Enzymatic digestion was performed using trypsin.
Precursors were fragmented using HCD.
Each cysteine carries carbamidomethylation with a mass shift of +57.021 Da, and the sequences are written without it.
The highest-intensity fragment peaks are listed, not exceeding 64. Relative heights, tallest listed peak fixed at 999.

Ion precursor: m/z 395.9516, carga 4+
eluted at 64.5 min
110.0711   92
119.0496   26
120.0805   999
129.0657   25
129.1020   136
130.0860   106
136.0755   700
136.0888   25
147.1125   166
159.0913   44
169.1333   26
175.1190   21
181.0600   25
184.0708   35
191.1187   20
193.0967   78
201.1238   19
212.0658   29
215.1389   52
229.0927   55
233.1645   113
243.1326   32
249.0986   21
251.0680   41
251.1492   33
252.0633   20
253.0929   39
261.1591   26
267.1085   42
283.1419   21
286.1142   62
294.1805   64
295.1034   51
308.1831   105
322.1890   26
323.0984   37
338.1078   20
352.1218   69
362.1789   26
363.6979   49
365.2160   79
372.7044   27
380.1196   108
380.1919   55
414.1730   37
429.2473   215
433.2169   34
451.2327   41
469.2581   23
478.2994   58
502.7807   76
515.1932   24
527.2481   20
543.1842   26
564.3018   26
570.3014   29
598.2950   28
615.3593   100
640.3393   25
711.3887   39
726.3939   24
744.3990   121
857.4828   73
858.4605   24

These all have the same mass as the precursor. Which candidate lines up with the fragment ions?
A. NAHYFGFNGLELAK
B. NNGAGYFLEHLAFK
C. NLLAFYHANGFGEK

Choice B, NNGAGYFLEHLAFK. Matched b and y ions by option: 1 for A, 14 for B and 1 for C.

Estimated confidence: confident, 99%
Fragment ions: imm H 110.0711, imm F 120.0805, int GA 129.0657, y1-H2O 129.1020, y1-NH3 130.0860, imm Y 136.0755, y1 147.1125, b2-NH3 212.0658, int LE-CO 215.1389, b2 229.0927, int FL-CO 233.1645, int LE 243.1326, int EH-H2O 249.0986, int HL 251.1492, int FL 261.1591, int EH 267.1085, b3 286.1142, y2 294.1805, y5++ 308.1831, int HLA 322.1890, int LEH-H2O 362.1789, y6-H2O++ 363.6979, y3 365.2160, y6++ 372.7044, int LEH 380.1919, b5 414.1730, y7++ 429.2473, int HLAF 469.2581, y4 478.2994, y8++ 502.7807, y5 615.3593, y6-H2O 726.3939, y6 744.3990, y7 857.4828